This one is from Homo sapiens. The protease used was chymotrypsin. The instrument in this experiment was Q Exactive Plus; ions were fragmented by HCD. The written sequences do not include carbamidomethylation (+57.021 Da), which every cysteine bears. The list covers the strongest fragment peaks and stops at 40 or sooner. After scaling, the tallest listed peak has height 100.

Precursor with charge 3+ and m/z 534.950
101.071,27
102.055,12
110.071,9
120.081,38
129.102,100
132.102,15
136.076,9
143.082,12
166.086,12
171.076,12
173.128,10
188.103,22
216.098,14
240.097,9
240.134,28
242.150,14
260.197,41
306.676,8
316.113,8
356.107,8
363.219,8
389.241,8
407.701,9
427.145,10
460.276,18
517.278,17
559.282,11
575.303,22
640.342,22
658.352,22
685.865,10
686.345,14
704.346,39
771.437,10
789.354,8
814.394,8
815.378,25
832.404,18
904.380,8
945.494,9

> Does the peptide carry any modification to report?
No, none to report.

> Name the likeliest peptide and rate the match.
NTQKSVLQEDAEKL
Posterior probability: 99%

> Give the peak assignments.
101.07 immonium Q | 102.06 immonium E | 132.10 y1 | 188.10 a2 | 216.10 b2 | 242.15 internal LQ | 260.20 y2 | 316.11 internal EDA | 389.24 y3 | 407.70 y7-18(2+) | 460.28 y4 | 559.28 b5 | 575.30 y5 | 640.34 b6-18 | 658.35 b6 | 685.87 y12-17(2+) | 704.35 y6 | 771.44 b7 | 814.39 y7-18 | 815.38 y7-17 | 832.40 y7 | 945.49 y8

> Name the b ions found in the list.
b2, b5, b6 and b7.

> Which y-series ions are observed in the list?
y1, y2, y3, y4, y5, y6, y7 and y8.

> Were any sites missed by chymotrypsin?
1 missed, following L7.

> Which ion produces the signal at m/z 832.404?
The identity of the m/z 832.404 peak is y7: the last 7 residues (QEDAEKL), charge 1+.